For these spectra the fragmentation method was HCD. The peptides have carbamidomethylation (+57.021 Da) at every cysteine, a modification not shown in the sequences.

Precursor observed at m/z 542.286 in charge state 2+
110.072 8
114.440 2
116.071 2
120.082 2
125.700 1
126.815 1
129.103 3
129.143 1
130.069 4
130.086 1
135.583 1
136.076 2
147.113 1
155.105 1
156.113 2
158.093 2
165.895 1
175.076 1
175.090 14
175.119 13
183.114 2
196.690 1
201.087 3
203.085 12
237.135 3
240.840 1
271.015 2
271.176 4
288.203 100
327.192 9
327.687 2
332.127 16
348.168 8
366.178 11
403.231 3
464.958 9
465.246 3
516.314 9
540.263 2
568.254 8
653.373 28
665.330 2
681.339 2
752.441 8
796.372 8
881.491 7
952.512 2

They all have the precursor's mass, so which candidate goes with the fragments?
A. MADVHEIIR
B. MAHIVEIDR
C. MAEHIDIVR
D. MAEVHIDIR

D, which is MAEVHIDIR.

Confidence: 0.99
Peaks accounted for: 288.20 (y_2), 653.37 (y_5), 332.13 (b_3), 175.09 (a_2), 175.12 (y_1), 203.09 (b_2), 366.18 (int(EVH)), 327.19 (y_5++), 516.31 (y_4), 796.37 (b_7), 752.44 (y_6), 110.07 (immonium H), 348.17 (int(EVH-H2O)), 568.25 (b_5), 881.49 (y_7), 271.18 (y_2-NH3), 465.25 (int(VHID)), 403.23 (y_3), 201.09 (int(AE)), 237.14 (int(VH)), 540.26 (a_5), 681.34 (b_6), 952.51 (y_8), 158.09 (y_1-NH3)